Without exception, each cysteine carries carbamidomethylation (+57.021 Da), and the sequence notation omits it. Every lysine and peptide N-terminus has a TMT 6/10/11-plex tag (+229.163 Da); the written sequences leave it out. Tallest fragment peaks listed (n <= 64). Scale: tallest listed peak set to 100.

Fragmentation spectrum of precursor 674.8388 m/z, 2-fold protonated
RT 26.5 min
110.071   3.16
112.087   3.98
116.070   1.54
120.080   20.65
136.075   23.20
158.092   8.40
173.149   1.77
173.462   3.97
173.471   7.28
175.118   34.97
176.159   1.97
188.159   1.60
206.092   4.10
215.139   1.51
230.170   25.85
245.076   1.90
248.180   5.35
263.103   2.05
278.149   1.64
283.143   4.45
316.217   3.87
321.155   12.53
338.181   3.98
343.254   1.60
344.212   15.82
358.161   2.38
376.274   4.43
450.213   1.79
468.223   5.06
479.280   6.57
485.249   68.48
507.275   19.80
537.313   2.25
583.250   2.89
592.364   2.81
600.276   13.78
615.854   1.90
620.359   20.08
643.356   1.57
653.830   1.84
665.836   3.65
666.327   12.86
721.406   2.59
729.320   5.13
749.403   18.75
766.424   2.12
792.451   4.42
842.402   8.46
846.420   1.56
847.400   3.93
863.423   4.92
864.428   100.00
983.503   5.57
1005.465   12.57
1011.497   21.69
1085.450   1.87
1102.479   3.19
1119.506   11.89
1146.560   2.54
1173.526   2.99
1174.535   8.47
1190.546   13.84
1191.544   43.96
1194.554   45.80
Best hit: NYLEDFYR
Estimated confidence: confident, 99%
Mods: only the fixed ones
Calculated monoisotopic mass: 1347.6662 Da
Matched intensity: 71%
Cleavages seen: 7 of 7
From protein: V-type proton ATPase subunit (CTHT_0006530, G0RYF7)
Protein positions: 184-191
Protein's organism: Chaetomium thermophilum
Residues the ladder does not order: none
Identified fragments:
* 175.118 = y1
* 338.181 = y2
* 485.249 = y3
* 600.276 = y4
* 729.320 = y5
* 842.402 = y6
* 1005.465 = y7
* 344.212 = b1
* 507.275 = b2
* 620.359 = b3
* 749.403 = b4
* 864.428 = b5
* 1011.497 = b6
* 158.092 = y1-NH3
* 321.155 = y2-NH3
* 468.223 = y3-NH3
* 583.250 = y4-NH3
* 846.420 = b5-H2O
* 847.400 = b5-NH3
* 316.217 = a1
* 479.280 = a2
* 592.364 = a3
* 721.406 = a4
* 983.503 = a6
* 665.836 = parent-H2O 2+
* 666.327 = parent-NH3 2+
* 245.076 = ED internal
* 263.103 = DF internal
* 358.161 = LED internal
* 112.087 = imm(R-NH3)
* 120.080 = imm(F)
* 136.075 = imm(Y)
* 230.170 = whole tag

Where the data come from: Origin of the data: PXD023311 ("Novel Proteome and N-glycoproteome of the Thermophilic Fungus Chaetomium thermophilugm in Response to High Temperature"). Material from Thermochaetoides thermophila was analysed. Sample conditions: strain: CGMCC 3.17990; material: mycelium; medium: CCM medium; time: 3 days growth; temperature: 30, 50 and 55 °C mixed in one TMT set; fraction: 1. The protease used was trypsin. Acquisition details: instrument Q Exactive Plus, fragmentation HCD.